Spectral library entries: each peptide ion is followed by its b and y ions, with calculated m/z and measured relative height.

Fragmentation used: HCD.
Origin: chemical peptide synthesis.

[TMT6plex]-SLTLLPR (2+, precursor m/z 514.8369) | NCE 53
175.119 73 y1
272.172 58 y2
317.202 78 b1
385.256 7 y3
430.286 80 b2
498.340 4 y4
531.334 100 b3
599.388 4 y5
644.418 13 b4
712.472 2 y6

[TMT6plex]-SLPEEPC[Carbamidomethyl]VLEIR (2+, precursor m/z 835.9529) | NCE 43
175.119 36 y1
288.203 51 y2
317.202 100 b1
417.246 3 y3
430.286 37 b2
508.266 1 y8(2+)
527.339 1 b3
530.330 4 y4
629.398 4 y5
656.382 12 b4
785.424 24 b5
789.429 1 y6
886.482 25 y7
1015.524 6 y8
1042.508 4 b7
1141.576 2 b8
1144.567 2 y9
1241.620 15 y10
1354.703 2 y11
1496.787 1 b11

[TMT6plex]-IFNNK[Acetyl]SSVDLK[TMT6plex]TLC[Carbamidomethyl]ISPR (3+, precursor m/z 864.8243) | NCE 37
175.119 25 y1
272.172 17 y2
343.254 67 b1
359.204 19 y3
444.761 13 b5(2+)
472.288 8 y4
490.323 23 b2
602.358 8 y8(2+)
604.366 14 b3
632.318 12 y5
658.900 100 y9(2+)
716.413 12 y10(2+)
718.409 11 b4
745.403 12 y6
765.947 5 y11(2+)
809.463 10 y12(2+)
846.450 20 y7
852.979 10 y13(2+)
874.011 9 b11(2+)
888.514 15 b5
924.535 6 b12(2+)
938.032 5 y14(2+)
975.546 9 b6
981.077 6 b13(2+)
995.054 6 y15(2+)
1052.075 13 y16(2+)
1061.093 10 b14(2+)
1062.578 8 b7
1117.635 9 b15(2+)
1125.609 19 y17(2+)
1161.646 17 b8
1203.708 7 y8
1209.677 9 b17(2+)
1276.673 24 b9
1316.792 8 y9

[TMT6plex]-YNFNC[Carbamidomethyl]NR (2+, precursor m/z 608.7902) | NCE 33
175.119 100 y1
289.162 19 y2
393.234 64 b1
449.193 10 y3
507.276 67 b2
654.345 43 b3
710.304 15 y5
768.388 39 b4
824.347 39 y6
928.418 17 b5
1042.461 23 b6

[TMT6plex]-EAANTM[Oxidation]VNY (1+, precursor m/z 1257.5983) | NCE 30
296.124 3 y2
359.213 61 b1
395.193 2 y3
430.250 67 b2
501.287 84 b3
615.330 98 b4
716.378 100 b5
863.413 51 b6
962.481 20 b7
1076.524 13 b8

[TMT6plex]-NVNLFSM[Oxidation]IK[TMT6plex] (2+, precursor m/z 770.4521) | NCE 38
344.213 100 b1
376.276 70 y1
443.282 43 b2
489.360 22 y2
557.324 50 b3
636.395 2 y3
670.409 28 b4
723.427 5 y4
817.477 18 b5
870.496 3 y5
904.509 11 b6
1051.544 1 b7
1097.623 2 y7

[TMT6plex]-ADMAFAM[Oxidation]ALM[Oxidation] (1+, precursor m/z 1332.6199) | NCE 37
166.053 4 y1
279.137 4 y2
301.207 12 b1
350.174 1 y3
416.234 84 b2
547.275 59 b3
618.312 100 b4
765.380 87 b5
836.417 76 b6
983.453 14 b7
1054.490 6 b8

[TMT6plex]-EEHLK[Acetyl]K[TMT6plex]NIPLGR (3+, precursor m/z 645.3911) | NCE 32
175.119 57 y1
232.140 15 y2
313.161 15 b3(2+)
345.224 6 y3
359.213 42 b1
442.277 85 y4
454.756 7 b5(2+)
488.255 47 b2
513.835 13 y7(2+)
555.361 19 y5
598.887 47 y8(2+)
633.385 40 b6(2+)
655.430 55 y9(2+)
669.404 31 y6
690.406 100 b7(2+)
723.959 61 y10(2+)
738.398 21 b4
746.948 85 b8(2+)
788.480 35 y11(2+)
795.474 6 b9(2+)
852.016 10 b10(2+)
880.527 51 b11(2+)
908.504 11 b5
1026.662 9 y7
1196.768 5 y8

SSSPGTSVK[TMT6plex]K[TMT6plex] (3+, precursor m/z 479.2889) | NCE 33
175.071 4 b2
367.270 17 y2(2+)
376.276 12 y1
416.805 10 y3(2+)
460.321 28 y4(2+)
510.845 49 y5(2+)
539.355 68 y6(2+)
587.882 100 y7(2+)
631.398 17 y8(2+)

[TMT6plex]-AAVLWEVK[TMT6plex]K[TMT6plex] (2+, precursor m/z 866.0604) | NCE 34
301.207 45 b1
372.244 71 b2
376.276 35 y1
471.313 100 b3
481.326 3 y4(2+)
574.366 17 y5(2+)
584.397 82 b4
630.908 12 y6(2+)
678.426 23 b8(2+)
680.442 9 y7(2+)
715.960 15 y8(2+)
733.534 36 y2
770.476 22 b5
832.602 33 y3
899.519 34 b6
961.645 36 y4
998.587 14 b7
1147.724 48 y5
1260.808 33 y6
1355.845 6 b8
1359.876 14 y7
1430.914 11 y8

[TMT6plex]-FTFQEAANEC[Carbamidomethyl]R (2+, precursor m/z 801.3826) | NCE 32
175.119 45 y1
335.150 100 y2
377.239 71 b1
464.192 9 y3
478.286 47 b2
578.235 10 y4
625.355 34 b3
649.272 16 y5
720.309 63 y6
753.413 41 b4
849.352 27 y7
882.456 67 b5
953.493 46 b6
977.411 31 y8
1024.530 35 b7
1124.479 44 y9
1138.573 24 b8
1225.527 74 y10
1267.616 36 b9

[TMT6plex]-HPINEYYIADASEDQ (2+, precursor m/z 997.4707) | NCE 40
147.076 20 y1
262.103 23 y2
367.229 100 b1
464.282 7 b2
573.793 5 b7(2+)
577.366 26 b3
691.409 12 b4
820.451 32 b5
983.515 26 b6
1146.578 12 b7
1259.662 2 b8
1445.726 1 b10

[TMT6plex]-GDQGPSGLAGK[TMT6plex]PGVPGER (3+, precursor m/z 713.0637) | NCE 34
175.119 63 y1
287.192 7 b1
361.183 2 y3
402.219 74 b2
458.236 51 y4
530.277 16 b3
534.822 8 y8(2+)
557.304 3 y5
563.333 19 y9(2+)
587.299 23 b4
598.851 16 y10(2+)
614.326 5 y6
655.393 5 y11(2+)
683.904 9 y12(2+)
711.378 77 y7
713.906 100 b11(2+)
727.420 1 y13(2+)
762.433 1 b12(2+)
771.383 4 b6
775.946 12 y14(2+)
790.943 12 b13(2+)
804.457 13 y15(2+)
828.405 17 b7
840.478 38 b14(2+)
868.486 22 y16(2+)
917.515 2 b16(2+)
926.000 2 y17(2+)
941.489 8 b8
982.036 22 b17(2+)
1012.526 6 b9
1068.636 2 y8
1069.548 3 b10
1125.658 7 y9
1196.695 7 y10